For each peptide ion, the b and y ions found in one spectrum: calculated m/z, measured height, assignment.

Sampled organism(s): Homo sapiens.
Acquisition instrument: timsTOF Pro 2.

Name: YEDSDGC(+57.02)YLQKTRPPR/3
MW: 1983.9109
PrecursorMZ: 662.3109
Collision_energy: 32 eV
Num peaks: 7
293.113 404 b2
408.140 999 b3
610.199 383 b5
789.396 418 y13^2
846.910 819 y14^2
905.907 266 b15^2
911.431 404 y15^2

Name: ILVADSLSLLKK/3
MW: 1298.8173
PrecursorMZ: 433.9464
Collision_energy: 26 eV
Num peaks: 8
388.292 500 y3
501.376 876 y4
537.332 990 y10^2
588.408 999 y5
701.492 272 y6
788.524 587 y7
903.551 482 y8
974.588 938 y9

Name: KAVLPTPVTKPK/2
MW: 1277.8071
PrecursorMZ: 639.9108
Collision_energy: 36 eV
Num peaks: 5
669.429 999 y6
867.530 773 y8
907.561 426 b9
1035.656 446 b10
1079.682 433 y10

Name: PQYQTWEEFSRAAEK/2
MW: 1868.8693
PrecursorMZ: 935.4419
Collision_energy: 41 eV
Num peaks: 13
276.155 726 y2
389.182 213 b3
418.230 675 y4
517.241 615 b4
574.331 675 y5
618.288 854 b5
804.367 999 b6
933.410 94 b7
937.474 307 y8
1066.516 751 y9
1353.643 282 y11
1452.654 666 b11
1594.729 333 b13

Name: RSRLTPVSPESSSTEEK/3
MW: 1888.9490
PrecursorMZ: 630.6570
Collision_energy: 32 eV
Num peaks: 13
276.155 316 y2
449.267 999 b8^2
497.222 676 y9^2
506.246 503 y4
562.315 733 b10^2
593.278 582 y5
743.386 690 b14^2
767.342 532 y7
807.908 862 b15^2
810.494 510 b7
872.429 769 b16^2
993.437 625 y9
1080.469 776 y10

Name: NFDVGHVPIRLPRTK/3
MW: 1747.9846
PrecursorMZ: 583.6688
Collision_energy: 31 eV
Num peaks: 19
248.160 119 y2
262.119 277 b2
377.146 305 b3
476.214 132 b4
490.822 245 y8^2
501.314 155 y4
533.235 136 b5
540.356 296 y9^2
608.885 313 y10^2
614.398 79 y5
637.396 598 y11^2
670.294 140 b6
673.372 196 b12^2
686.930 509 y12^2
744.444 999 y13^2
769.363 126 b7
817.978 179 y14^2
866.416 92 b8
980.636 53 y8

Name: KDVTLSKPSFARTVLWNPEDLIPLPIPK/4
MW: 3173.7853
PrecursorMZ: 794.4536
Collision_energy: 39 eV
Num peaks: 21
244.166 283 y2
332.723 841 y6^2
454.302 579 y4
557.329 679 b5
567.386 404 y5
616.368 703 y11^2
664.439 487 y6
772.456 175 b7
777.523 275 y7
822.478 375 b15^2
822.972 358 y14^2
872.506 520 y15^2
890.607 541 y8
915.517 312 b16^2
972.539 999 b17^2
1005.634 212 y9
1143.100 791 b20^2
1199.642 246 b21^2
1202.175 641 y21^2
1231.730 250 y11
1266.223 333 y22^2